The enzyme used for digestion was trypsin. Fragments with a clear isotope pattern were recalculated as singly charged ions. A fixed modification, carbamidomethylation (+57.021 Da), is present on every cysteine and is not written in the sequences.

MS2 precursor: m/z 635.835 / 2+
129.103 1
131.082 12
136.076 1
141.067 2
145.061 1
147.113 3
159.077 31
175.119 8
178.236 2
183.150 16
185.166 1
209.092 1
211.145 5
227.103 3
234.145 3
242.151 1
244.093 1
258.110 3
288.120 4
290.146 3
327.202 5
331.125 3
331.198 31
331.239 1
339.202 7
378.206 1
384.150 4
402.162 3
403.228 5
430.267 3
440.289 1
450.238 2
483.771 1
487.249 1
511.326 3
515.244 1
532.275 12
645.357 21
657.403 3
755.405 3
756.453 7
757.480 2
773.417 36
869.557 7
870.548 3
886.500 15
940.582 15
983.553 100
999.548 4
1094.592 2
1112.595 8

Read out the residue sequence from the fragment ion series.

At charge 2+, a precursor m/z of 635.835 gives a neutral mass of 1269.655 Da.

Take water plus a proton (19.018) as the start and read the y series from the C-terminus:
y1 175.119: +156.101 = R
y2 290.146: +115.027 = D
y3 403.228: +113.082 = L/I
y4 532.275: +129.047 = E
y5 645.357: +113.082 = L/I
y6 773.417: +128.060 = Q
y7 886.500: +113.083 = L/I
y8 983.553: +97.053 = P
y9 1112.595: +129.042 = E
From: last y ion; to: whole peptide (MH+); difference: 158.07 = a gap that could be A + S, or G + T

The b series goes from the N-terminus, and its starting value is a proton (1.007):
b2 159.077: +158.070 = a gap that could be A + S, or G + T
b3 288.120: +129.043 = E

Reading, N- to C-terminus: <158.070>EPLQLELDR (unresolved stretches are given as masses). Leu and Ile weigh the same, so both are written L.

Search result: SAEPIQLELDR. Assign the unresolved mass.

158.070: SA, 158.069 by calculation
The peptide's calculated mass is 1269.656 Da.

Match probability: 0.99
Identified fragments: y1 = 175.119 | y2 = 290.146 | y3 = 403.228 | y4 = 532.275 | y5 = 645.357 | y6 = 773.417 | y7 = 886.500 | y8 = 983.553 | y9 = 1112.595 | b2 = 159.077 | b3 = 288.120 | y4-NH3 = 515.244 | y6-H2O = 755.405 | y6-H2O 2+ = 378.206 | y8-NH3 2+ = 483.771 | y9-H2O = 1094.592 | b2-H2O = 141.067 | a2 = 131.082 | internal PI-CO = 183.150 | internal EP-H2O = 209.092 | internal PI = 211.145 | internal EP = 227.103 | internal IQ = 242.151 | internal PIQ = 339.202